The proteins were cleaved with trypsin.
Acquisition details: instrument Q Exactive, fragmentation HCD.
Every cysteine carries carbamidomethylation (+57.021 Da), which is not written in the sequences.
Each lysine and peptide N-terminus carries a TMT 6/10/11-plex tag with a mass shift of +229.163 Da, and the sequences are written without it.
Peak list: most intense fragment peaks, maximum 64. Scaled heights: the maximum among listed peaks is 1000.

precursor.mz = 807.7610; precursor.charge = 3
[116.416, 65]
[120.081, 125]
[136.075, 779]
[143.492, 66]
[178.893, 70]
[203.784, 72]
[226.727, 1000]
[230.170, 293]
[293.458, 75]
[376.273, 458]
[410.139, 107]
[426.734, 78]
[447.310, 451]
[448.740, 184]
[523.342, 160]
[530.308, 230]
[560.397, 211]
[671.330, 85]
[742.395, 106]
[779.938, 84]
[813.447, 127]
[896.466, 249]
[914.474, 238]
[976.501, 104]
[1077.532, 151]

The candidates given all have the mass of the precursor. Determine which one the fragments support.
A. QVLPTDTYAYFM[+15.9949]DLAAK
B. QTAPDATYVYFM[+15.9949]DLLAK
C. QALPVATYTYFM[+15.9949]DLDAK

Which one? B, QTAPDATYVYFM[+15.9949]DLLAK.

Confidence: 99%
Peak assignments: 120.081 immonium F | 136.075 immonium Y | 230.170 whole tag | 376.273 y1 | 410.139 int(FM[+15.9949]D) | 447.310 y2 | 530.308 b3 | 560.397 y3 | 742.395 b5 | 813.447 b6 | 896.466 b7-H2O | 914.474 b7 | 1077.532 b8